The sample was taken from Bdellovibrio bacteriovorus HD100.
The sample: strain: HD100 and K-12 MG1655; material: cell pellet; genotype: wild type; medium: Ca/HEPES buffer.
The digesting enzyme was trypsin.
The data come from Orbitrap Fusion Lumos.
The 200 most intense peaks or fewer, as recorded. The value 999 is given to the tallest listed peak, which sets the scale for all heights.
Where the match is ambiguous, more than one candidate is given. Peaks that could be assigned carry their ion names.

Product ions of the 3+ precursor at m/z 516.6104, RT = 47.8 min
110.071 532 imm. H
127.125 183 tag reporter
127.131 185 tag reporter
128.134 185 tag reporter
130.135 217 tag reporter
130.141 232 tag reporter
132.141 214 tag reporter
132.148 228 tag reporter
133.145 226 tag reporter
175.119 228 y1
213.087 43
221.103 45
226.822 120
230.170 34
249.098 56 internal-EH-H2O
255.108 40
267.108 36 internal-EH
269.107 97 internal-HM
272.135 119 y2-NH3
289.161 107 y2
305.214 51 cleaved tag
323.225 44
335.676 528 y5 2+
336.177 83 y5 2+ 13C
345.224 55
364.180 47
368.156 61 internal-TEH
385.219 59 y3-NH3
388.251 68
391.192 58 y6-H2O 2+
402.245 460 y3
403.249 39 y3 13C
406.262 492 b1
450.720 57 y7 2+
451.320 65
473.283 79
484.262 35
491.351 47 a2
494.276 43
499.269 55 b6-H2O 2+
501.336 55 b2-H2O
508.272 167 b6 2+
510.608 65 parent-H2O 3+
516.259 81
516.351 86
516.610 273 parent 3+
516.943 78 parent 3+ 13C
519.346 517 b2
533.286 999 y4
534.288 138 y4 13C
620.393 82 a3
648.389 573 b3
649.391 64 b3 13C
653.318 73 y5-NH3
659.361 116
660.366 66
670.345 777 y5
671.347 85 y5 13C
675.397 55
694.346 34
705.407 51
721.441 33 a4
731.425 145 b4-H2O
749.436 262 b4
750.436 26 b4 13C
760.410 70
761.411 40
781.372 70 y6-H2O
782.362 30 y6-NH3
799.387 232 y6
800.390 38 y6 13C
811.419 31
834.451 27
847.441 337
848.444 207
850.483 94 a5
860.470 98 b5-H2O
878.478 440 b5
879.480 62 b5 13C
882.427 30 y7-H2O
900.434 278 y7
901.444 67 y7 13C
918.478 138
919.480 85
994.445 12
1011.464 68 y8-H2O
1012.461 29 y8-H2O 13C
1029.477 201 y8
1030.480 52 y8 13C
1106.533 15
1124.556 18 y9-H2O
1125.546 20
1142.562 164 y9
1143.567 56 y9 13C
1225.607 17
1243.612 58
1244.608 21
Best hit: (+304.21)-TLETEHMLNR
Est. probability: 0.99
Precursor mass error: -0.3 ppm; Share of listed intensity explained: 83%; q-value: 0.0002; Measured neutral mass: 1546.809 Da; Stretches of unproven order: none